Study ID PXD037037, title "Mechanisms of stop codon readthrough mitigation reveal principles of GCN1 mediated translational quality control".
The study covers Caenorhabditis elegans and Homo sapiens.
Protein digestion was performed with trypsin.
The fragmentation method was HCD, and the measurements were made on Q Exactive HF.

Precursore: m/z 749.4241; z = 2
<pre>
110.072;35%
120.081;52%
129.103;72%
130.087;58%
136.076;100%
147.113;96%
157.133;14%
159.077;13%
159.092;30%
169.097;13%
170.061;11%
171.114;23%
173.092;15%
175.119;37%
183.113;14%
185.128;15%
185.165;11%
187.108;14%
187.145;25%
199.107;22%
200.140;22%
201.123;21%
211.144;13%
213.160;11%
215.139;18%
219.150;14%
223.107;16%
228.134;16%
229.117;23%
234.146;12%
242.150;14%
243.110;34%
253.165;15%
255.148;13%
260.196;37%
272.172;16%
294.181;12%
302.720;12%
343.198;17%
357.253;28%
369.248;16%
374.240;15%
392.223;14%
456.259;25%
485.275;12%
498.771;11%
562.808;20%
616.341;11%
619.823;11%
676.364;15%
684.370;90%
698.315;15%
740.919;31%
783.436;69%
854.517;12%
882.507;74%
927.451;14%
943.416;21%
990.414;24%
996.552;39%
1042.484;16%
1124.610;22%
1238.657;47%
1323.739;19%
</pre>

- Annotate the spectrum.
  147.113  y1
260.196  y2
374.240  y3
616.341  y5
456.259  b4
684.370  b6
783.436  b7
392.223  b7^2+
882.507  b8
996.552  b9
498.771  b9^2+
1124.610  b10
562.808  b10^2+
1238.657  b11
619.823  b11^2+
676.364  b12^2+
129.103  y1-H2O
130.087  y1-NH3
485.275  y4-NH3
253.165  b2-NH3
854.517  a8
740.919  prec-NH3^2+
200.140  int. NI-CO
201.123  int. DL-CO
228.134  int. NI
229.117  int. DL
243.110  int. NQ

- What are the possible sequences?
  LRADLDVVNQNIK
ID confidence: 99%

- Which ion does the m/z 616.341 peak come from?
  The ion y5 accounts for m/z 616.341: the last 5 residues (NQNIK), charge 1+.

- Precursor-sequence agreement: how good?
  Theoretical m/z 749.4228; mass error +1.7 ppm.

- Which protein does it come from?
  TOM1-like protein 2 (tmyb-1, Q95QX5, Caenorhabditis elegans), residues 254 to 266.